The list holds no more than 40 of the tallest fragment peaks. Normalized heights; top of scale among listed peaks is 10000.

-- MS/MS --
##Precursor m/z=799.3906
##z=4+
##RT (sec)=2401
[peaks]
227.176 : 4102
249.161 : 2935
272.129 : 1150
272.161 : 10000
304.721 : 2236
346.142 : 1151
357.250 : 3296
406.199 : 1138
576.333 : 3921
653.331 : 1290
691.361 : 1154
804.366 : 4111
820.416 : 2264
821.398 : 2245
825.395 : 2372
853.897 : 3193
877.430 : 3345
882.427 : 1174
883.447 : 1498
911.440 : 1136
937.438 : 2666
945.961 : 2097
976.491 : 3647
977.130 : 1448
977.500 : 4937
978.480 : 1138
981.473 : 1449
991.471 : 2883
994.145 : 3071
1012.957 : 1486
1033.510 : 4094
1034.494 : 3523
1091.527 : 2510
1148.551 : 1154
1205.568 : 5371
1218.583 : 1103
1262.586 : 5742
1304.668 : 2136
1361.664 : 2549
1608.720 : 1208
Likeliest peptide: TLGLYGKDQQEAALVDMVNDGVE[Carbamidomethyl]DLRC[Carbamidomethyl]K
Probability correct: 0.50
Also possible: TLGLYGKDQQEAALVDMVND[Carbamidomethyl]GVEDLRC[Carbamidomethyl]K [0.20]; TLGLYGKDQQEAALVDMVNDGVED[Carbamidomethyl]LRC[Carbamidomethyl]K [0.05]; TLGLYGKDQQEAALVD[Carbamidomethyl]MVNDGVEDLRC[Carbamidomethyl]K [0.05]
Too few site-determining ions to place the modification firmly.
Protein match: Glutathione S-transferase P (GSTP1, P09211)
Location: 76-103
Neutral mass: 3193.533 Da
Marked peaks, assuming the first: y4 (576.33), y5 (691.36), y6 (877.43), y8 (1033.51), y9 (1148.55), y10 (1262.59), y11 (1361.66), y13++ (804.37), y14++ (853.90), y16++ (945.96), y17++ (981.47), y24+++ (937.44), y26+++ (994.15), b3 (272.16), b12 (1304.67), internal VDM (346.14)

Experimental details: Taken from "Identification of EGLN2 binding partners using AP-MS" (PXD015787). organism=Homo sapiens. Recorded for this sample: material: cell lysate GST pull-down; extract: GST affinity purification, tryptic peptides. Protease for the digest: trypsin. Fragmentation by HCD; spectra measured on Q Exactive.